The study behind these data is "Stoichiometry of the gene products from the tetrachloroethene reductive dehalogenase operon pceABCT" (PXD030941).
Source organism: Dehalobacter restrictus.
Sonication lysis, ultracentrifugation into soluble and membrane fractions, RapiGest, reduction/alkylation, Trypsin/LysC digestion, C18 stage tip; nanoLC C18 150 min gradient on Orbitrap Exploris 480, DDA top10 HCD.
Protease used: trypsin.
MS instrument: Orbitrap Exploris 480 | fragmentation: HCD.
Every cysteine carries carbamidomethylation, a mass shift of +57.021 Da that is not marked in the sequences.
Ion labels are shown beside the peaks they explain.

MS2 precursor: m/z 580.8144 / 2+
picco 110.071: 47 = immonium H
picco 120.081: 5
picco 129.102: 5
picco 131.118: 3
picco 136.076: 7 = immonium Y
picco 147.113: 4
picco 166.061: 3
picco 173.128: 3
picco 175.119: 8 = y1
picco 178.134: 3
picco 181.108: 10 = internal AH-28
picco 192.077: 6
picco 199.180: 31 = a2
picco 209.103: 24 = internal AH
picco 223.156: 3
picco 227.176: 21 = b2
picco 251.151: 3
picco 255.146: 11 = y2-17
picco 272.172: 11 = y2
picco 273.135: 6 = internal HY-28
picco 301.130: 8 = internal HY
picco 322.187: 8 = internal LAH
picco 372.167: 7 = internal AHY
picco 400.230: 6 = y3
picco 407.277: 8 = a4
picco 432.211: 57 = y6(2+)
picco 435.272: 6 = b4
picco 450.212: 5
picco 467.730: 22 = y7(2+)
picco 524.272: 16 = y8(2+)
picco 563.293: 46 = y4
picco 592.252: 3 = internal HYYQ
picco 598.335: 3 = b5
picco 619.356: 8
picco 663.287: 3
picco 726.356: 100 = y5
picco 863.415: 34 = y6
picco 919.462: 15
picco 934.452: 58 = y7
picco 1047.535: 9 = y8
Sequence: ILAHYYQPR
Confidence: 99%
Formula: C55H81N15O13
Monoisotopic mass: 1159.6138 Da
Precursor error: +0.4 ppm
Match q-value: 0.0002
Species: Dehalobacter restrictus
Neutral mass: 1159.614 Da
Cleavage: one end was not made by the enzyme